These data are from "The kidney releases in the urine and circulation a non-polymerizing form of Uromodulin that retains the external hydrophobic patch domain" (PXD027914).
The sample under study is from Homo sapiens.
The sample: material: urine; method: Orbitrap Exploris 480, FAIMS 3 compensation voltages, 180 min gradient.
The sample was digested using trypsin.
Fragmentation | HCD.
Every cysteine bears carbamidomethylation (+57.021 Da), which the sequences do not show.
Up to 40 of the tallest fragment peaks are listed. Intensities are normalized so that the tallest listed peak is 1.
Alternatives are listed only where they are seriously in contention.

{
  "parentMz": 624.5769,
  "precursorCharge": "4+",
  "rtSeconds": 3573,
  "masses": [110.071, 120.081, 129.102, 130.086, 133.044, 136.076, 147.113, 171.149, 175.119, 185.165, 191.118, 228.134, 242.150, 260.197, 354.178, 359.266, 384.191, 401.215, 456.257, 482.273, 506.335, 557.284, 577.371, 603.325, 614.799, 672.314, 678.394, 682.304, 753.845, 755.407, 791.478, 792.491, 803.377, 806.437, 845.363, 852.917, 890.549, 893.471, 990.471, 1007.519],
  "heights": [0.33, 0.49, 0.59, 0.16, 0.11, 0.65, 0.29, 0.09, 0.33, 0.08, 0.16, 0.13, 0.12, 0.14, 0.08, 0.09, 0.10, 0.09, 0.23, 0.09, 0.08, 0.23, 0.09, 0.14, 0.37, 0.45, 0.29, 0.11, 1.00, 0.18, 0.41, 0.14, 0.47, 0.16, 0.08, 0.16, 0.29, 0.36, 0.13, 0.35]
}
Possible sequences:
  KPGQAPVLVVYDDSDRPSGIPER (prob. 0.99)
Mods: none; Chemical formula: C109H175N31O36; Theoretical neutral mass: 2494.2816 Da; Precursor mass error: -1.2 ppm; Explained intensity: 59%; Cleavages seen: 12 of 22; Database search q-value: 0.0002; From protein: Immunoglobulin lambda variable 3-21 (IGLV3-21, P80748); Precursor neutral mass: 2494.278 Da
Identified fragments:
136.076 → Y immonium
175.119 → y1
354.178 → int PGQA
384.191 → y3-NH3
401.215 → y3
456.257 → y8(2+)
482.273 → b5
557.284 → y10(2+)
614.799 → y11(2+)
672.314 → y12(2+)
678.394 → b7
753.845 → y13(2+)
755.407 → y7
791.478 → b8
803.377 → y14(2+)
852.917 → y15(2+)
890.549 → b9
1007.519 → y18(2+)